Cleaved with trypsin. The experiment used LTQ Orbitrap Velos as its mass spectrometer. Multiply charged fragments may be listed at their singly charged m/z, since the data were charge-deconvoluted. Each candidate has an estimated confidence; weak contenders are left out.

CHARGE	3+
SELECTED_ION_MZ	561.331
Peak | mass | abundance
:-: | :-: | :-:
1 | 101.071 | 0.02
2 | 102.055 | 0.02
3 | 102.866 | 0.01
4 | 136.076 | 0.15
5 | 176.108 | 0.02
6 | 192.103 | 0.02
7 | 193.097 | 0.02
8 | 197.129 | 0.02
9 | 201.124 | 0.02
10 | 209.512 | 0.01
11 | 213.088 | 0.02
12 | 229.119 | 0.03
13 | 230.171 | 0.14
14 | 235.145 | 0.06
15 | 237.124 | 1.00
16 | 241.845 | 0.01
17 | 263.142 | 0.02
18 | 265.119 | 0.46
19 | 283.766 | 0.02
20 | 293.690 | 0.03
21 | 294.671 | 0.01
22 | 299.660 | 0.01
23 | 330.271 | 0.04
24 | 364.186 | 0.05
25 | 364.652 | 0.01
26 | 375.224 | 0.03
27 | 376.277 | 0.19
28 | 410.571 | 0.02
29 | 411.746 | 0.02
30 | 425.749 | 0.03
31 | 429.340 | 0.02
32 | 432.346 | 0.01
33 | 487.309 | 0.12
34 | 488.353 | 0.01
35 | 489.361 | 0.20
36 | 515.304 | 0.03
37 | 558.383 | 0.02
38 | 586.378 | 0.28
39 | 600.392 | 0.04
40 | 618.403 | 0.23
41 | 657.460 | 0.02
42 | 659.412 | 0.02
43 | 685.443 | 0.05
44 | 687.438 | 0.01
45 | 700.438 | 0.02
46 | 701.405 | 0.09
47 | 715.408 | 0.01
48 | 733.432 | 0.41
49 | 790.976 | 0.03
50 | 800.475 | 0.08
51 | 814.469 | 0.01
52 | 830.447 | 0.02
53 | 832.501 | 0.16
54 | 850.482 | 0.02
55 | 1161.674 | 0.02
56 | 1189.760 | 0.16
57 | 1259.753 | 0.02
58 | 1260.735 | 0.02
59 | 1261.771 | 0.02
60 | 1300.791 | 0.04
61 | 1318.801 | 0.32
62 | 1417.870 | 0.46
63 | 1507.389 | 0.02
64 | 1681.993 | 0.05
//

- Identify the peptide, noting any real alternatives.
  TYVEK[TMT6plex]VDELK[TMT6plex] - almost certain, 99%

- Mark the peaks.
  {"376.277": "y1", "489.361": "y2", "618.403": "y3", "733.432": "y4", "832.501": "y5", "1189.760": "y6", "1318.801": "y7", "1417.870": "y8", "790.976": "y9^2", "265.119": "b2", "364.186": "b3", "850.482": "b5", "425.749": "b5^2", "600.392": "y3-18", "586.378": "y6-18^2", "1300.791": "y7-18", "700.438": "y8-18^2", "237.124": "a2", "1681.993": "p", "201.124": "internal VE-28", "229.119": "internal VE", "235.145": "internal YV-28", "263.142": "internal YV", "487.309": "internal EK[TMT6plex]", "685.443": "internal VEK[TMT6plex]V", "701.405": "internal EK[TMT6plex]VD", "102.055": "E immonium", "136.076": "Y immonium", "230.171": "tag ion"}

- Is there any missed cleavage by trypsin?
  The number of missed sites is 1: after K5.

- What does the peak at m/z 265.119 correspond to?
  m/z 265.119 is due to b2, that is, the first 2 residues (TY), charge 1+.

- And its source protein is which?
  Acyl-CoA-binding protein (Dbi, P31786), residues 73 to 82.

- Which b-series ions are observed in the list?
  b2, b3 and b5.